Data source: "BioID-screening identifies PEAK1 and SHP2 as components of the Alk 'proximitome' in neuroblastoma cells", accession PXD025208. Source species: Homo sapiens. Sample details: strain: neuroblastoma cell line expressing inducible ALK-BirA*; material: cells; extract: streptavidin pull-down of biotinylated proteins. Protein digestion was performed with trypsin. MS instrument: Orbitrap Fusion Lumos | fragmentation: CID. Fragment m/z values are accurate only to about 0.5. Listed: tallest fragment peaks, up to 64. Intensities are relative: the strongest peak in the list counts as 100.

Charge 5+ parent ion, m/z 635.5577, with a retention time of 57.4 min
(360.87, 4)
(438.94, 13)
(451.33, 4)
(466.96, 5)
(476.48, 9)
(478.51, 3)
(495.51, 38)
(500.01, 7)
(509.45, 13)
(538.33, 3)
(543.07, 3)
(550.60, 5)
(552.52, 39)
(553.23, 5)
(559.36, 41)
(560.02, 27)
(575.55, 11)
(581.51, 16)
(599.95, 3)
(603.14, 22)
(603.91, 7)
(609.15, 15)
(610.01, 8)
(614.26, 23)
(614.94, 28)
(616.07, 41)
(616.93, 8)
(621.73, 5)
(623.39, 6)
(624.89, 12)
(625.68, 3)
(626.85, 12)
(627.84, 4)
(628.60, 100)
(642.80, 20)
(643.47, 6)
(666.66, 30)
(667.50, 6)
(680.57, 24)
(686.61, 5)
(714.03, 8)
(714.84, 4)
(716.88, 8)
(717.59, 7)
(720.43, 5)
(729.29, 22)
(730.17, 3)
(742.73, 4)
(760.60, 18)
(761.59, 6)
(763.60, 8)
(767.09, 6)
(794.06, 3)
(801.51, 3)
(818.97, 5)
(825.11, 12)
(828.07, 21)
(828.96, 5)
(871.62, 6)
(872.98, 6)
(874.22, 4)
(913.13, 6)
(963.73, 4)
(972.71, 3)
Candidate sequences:
1. [TMTpro]-NLEHLTHGGYVESTTLQIRPATK[TMTpro] [high]
PTMs: a TMTpro tag on the N-terminus and a TMTpro tag on K23 | Formula: C128[13C]14H231N35[15N]4O42 | Error: +1.0 ppm | Bonds covered: 13 of 22 | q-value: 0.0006 | Source protein: Synaptopodin-2 (SYNPO2, Q9UMS6) | Stretches of unproven order: N1-Y10
Peaks accounted for: y(5)++ = 438.94, y(1) = 451.33, y(6)++ = 495.51, b(11)+++ = 509.45, y(2) = 552.52, y(7)++ = 559.36, b(13)+++ = 581.51, y(8)++ = 616.07, y(3) = 623.39, y(9)++ = 666.66, b(10)++ = 714.03, y(10)++ = 716.88, y(4) = 720.43, b(17)+++ = 729.29, y(11)++ = 760.60, b(11)++ = 763.60, y(12)++ = 825.11, b(12)++ = 828.07, b(13)++ = 871.62